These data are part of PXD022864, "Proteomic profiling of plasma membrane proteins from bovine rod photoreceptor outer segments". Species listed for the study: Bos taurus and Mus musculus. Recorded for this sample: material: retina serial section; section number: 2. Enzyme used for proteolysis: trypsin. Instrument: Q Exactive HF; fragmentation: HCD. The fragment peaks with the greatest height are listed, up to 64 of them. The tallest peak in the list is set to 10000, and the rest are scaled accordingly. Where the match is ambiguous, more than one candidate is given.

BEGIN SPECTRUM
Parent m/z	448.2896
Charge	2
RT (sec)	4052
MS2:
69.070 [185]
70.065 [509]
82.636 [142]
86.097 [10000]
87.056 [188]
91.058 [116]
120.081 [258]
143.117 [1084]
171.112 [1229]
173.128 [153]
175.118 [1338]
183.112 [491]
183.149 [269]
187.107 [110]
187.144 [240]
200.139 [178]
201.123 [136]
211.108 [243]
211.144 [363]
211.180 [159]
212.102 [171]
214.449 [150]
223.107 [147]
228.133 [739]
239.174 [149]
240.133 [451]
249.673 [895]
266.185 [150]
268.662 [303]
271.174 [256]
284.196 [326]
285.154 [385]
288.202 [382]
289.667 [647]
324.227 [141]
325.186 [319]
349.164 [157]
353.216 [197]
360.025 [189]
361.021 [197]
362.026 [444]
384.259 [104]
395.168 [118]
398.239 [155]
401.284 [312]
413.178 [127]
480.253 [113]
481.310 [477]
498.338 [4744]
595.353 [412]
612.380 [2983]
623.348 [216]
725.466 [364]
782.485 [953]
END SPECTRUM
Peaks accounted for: immonium L/I (86.097), y4+ (498.338), y5+ (612.380), y1+ (175.118), b2+ (171.112), a2+ (143.117), y7+ (782.485), y4++ (249.673), internal IN (228.133), immonium P (70.065), y4-NH3+ (481.310), y5-NH3+ (595.353), internal GIN (285.154), y2+ (288.202), y6+ (725.466), internal PL (211.144), b3+ (284.196), internal INP (325.186), y3+ (401.284), internal PL-CO (183.149), y2-NH3+ (271.174), immonium N (87.056), internal IN-CO (200.139), internal NP (212.102), b4+ (398.239), b3-H2O+ (266.185), internal PLL (324.227), y3-NH3+ (384.259)
What it could be:
#1 LGINPLLR - confident, 99%
Theoretical neutral mass: 894.5651 Da
Mass error: -0.5 ppm
Share of listed intensity explained: 83%
From protein: Cyclic nucleotide-gated channel beta-1 (Cngb1, E1AZ71)
Stretches of unproven order: none